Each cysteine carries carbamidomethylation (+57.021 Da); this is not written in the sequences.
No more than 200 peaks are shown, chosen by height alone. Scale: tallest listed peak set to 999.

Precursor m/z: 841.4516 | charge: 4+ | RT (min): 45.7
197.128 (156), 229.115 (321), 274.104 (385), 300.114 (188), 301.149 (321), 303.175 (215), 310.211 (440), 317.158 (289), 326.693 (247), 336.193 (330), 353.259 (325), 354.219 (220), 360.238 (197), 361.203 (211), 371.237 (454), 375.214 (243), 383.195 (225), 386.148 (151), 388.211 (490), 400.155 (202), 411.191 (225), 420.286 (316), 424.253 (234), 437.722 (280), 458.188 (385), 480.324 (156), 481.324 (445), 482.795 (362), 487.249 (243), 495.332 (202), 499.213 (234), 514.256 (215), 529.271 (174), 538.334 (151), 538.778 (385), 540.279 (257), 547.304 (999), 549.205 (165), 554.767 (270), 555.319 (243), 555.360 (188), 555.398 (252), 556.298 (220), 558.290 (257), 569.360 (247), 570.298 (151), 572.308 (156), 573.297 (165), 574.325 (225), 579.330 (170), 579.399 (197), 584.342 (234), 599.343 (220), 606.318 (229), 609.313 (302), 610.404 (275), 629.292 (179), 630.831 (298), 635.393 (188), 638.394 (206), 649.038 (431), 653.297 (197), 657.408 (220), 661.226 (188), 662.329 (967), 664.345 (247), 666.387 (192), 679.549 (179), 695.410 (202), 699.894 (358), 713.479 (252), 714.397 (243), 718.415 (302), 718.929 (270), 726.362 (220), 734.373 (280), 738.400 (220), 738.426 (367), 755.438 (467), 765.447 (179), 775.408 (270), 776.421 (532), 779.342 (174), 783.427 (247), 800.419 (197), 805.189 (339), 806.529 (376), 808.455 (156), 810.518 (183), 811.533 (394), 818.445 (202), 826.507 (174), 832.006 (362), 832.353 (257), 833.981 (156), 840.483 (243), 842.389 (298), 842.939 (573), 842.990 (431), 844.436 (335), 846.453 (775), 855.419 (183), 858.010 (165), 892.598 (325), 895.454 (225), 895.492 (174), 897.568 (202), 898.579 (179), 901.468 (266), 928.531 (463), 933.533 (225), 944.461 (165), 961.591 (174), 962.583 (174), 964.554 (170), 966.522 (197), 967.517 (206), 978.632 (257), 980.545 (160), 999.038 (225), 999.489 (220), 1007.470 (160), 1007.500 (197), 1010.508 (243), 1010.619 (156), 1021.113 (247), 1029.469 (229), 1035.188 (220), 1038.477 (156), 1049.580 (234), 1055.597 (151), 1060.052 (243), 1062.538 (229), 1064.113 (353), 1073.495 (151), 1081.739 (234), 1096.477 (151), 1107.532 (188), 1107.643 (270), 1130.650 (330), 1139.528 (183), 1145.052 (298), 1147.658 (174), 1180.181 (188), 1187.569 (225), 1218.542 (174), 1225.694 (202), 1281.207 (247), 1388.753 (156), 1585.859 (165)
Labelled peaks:
303.18,y3
326.69,b6++
375.21,b7++
383.20,b4
388.21,y7++
547.30,y5
653.30,y12-H2O++
662.33,y6
775.41,y7
846.45,y8
928.53,b18++
961.59,b9
1055.60,b21-NH3++
1064.11,b21++
1107.53,y10
1145.05,y22++
1218.54,y11-H2O
1585.86,b31-H2O++
Matches:
#1 DPLGIRPLVLGDLDGKPVLASETCALDMIGAR - 0.90
PTMs: only the fixed ones; Theoretical neutral mass: 3361.7738 Da; Precursor mass error: +1.0 ppm; Explained intensity: 17%; From protein: Amidophosphoribosyltransferase (purF, A0A0H3C8U0); Position in protein: 200-231; Protein's organism: Caulobacter vibrioides; Observed mass: 3361.777 Da

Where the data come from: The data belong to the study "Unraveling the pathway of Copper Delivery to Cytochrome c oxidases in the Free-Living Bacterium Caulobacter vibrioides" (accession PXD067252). The biological source of the sample is Caulobacter vibrioides NA1000. Experimental condition: strain: NA1000; material: whole cells. Digestion: trypsin. Spectrometer: timsTOF Pro.